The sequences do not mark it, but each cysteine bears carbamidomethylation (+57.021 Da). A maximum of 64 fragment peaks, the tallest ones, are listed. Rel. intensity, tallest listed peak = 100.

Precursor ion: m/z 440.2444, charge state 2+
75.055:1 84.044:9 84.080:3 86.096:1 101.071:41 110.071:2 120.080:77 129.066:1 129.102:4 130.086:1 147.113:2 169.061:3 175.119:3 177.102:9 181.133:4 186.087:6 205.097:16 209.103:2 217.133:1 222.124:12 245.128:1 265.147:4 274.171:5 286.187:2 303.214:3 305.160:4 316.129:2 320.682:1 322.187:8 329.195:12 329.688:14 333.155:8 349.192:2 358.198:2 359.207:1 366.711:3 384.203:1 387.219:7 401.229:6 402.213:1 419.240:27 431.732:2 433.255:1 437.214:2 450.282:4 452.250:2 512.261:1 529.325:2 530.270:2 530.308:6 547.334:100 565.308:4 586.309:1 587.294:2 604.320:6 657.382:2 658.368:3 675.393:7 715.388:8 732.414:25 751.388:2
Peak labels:
y1 +K: 147.113
y2 +R: 303.214
y3 +F: 450.282
y4 +P: 547.334
y4++: 274.171
y5 +Q: 675.393
y6 +G: 732.414
y6++: 366.711
b2 +FG: 205.097
b3 +Q: 333.155
y1-H2O: 129.102
y1-NH3: 130.086
y2-NH3: 286.187
y3-NH3: 433.255
y4-H2O: 529.325
y4-NH3: 530.308
y5-NH3: 658.368
y5-NH3++: 329.688
y6-NH3: 715.388
y6-NH3++: 358.198
b3-NH3: 316.129
a2: 177.102
a3: 305.160
precursor-NH3++: 431.732
GQ internal: 186.087
PF-CO internal: 217.133
PF internal: 245.128
PFR internal: 401.229
Imm-Q-NH3: 84.044
Imm-K-NH3: 84.080
Imm-Q: 101.071
Imm-F: 120.080
First choice: FGQPFRK - near certain, 99%
Modifications: none | Chemical formula: C42H62N12O9 | Monoisotopic mass: 878.4763 Da | Precursor error: -2.3 ppm | Observed mass: 878.474 Da

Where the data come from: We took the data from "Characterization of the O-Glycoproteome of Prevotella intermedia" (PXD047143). The sample was obtained from Prevotella intermedia ATCC 25611 = DSM 20706. The sample: strain: ATCC 25611. For digestion, trypsin was used. The instrument was Orbitrap Fusion Lumos.